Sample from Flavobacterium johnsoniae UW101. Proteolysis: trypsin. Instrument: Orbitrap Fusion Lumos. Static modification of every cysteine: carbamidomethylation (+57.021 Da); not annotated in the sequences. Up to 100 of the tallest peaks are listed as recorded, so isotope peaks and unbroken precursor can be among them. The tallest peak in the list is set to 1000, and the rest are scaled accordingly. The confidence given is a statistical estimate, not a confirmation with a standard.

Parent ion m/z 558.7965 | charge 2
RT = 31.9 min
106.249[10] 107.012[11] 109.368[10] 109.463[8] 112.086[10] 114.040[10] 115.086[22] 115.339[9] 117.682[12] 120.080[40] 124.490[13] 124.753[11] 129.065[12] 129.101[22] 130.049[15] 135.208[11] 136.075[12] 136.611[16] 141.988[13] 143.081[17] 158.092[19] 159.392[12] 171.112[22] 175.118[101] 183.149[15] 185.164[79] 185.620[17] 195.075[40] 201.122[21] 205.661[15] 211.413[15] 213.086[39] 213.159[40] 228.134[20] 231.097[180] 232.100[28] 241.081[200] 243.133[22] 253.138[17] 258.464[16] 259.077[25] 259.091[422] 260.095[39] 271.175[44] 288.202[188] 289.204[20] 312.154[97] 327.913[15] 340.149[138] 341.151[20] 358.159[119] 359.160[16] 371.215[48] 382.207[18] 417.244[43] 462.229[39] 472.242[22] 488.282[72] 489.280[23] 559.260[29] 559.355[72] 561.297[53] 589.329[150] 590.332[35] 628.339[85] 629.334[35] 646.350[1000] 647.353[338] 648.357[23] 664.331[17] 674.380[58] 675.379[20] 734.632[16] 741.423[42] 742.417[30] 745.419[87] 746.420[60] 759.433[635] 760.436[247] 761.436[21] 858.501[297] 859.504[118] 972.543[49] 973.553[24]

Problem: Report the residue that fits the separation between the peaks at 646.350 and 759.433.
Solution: They sit 113.083 apart, and that matches leucine or isoleucine (L/I) (residue mass 113.084).

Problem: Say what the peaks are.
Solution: 112.09 R-NH3 immonium, 158.09 y1-NH3, 171.11 internal LG, 175.12 y1, 185.16 internal VL-CO, 213.16 internal VL, 231.10 a2, 232.10 a2 M+1, 241.08 b2-H2O, 243.13 internal EI, 259.09 b2, 260.10 b2 M+1, 271.18 y2-NH3, 288.20 y2, 289.20 y2 M+1, 340.15 b3-H2O, 341.15 b3-H2O M+1, 358.16 b3, 359.16 b3 M+1, 371.22 y7-H2O(2+), 417.24 y3, 488.28 y4, 589.33 y5, 590.33 y5 M+1, 628.34 y6-H2O, 646.35 y6, 647.35 y6 M+1, 648.36 y6 M+2, 741.42 y7-H2O, 759.43 y7, 760.44 y7 M+1, 761.44 y7 M+2, 858.50 y8, 859.50 y8 M+1

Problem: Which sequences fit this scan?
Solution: EEVLGTAEIR
Est. probability: 99%
Likely also present: AAGGLAIVGTER, 2+, precursor 557.81. Ions: 143.08 b2, 462.23 y4, 561.30 y5, 674.38 y6, 745.42 y7, 972.54 y10